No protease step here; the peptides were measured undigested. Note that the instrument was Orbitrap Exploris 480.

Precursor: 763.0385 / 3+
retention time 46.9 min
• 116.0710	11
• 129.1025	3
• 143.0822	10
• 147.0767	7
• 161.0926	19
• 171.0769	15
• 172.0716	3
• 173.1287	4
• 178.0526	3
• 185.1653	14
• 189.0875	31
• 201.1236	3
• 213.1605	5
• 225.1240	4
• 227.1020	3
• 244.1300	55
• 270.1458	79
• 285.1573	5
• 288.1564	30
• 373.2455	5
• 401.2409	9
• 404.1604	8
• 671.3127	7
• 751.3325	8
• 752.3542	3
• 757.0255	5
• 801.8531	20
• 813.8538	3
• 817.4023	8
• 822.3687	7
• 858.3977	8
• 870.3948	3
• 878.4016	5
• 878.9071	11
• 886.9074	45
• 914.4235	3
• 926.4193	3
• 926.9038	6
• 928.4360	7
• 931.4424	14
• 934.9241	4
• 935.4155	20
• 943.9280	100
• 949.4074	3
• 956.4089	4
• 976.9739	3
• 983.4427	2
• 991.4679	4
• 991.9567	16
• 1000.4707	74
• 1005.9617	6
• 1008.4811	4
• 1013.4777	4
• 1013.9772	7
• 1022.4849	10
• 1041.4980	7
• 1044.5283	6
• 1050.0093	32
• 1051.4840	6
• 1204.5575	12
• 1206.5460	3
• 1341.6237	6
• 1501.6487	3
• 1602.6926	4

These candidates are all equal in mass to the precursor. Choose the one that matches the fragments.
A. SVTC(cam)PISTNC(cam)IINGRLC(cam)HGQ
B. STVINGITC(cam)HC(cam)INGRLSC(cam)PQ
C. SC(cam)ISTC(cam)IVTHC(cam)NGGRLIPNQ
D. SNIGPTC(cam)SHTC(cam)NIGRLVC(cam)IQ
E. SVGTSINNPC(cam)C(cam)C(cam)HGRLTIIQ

Chosen: B (STVINGITC(cam)HC(cam)INGRLSC(cam)PQ). Count of matched b and y ions: 3 for A, 22 for B, 3 for C, 1 for D and 5 for E.

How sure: fairly confident
Ions assigned: 943.9280 [y16++]; 270.1458 [b3-H2O]; 1000.4707 [y17++]; 244.1300 [y2]; 886.9074 [y15++]; 1050.0093 [y18++]; 189.0875 [b2]; 288.1564 [b3]; 801.8531 [y13++]; 935.4155 [y16-NH3++]; 161.0926 [a2]; 991.9567 [y17-NH3++]; 171.0769 [b2-H2O]; 185.1653 [int. VI-CO]; 931.4424 [y8]; 1204.5575 [y10]; 878.9071 [y15-NH3++ isotope]; 1022.4849 [b18++]; 401.2409 [b4]; 817.4023 [y7]; 751.3325 [y12++]; 858.3977 [y14++]; 404.1604 [y3]; 147.0767 [y1]; 1013.9772 [b18-NH3++]; 671.3127 [y11++]; 1041.4980 [y18-NH3++]; 1044.5283 [y9]; 1341.6237 [y11]; 285.1573 [int. ING]; 213.1605 [int. VI]; 373.2455 [a4]; 878.4016 [y15-NH3++]; 757.0255 [precursor-H2O+++]; 173.1287 [int. TV-CO]; 934.9241 [y16-H2O++]; 1013.4777 [b18-H2O++]; 991.4679 [y17-H2O++]; 1602.6926 [y13]; 914.4235 [y8-NH3]; 201.1236 [int. TV]; 227.1020 [y2-NH3]; 1501.6487 [y12]; 172.0716 [int. NG]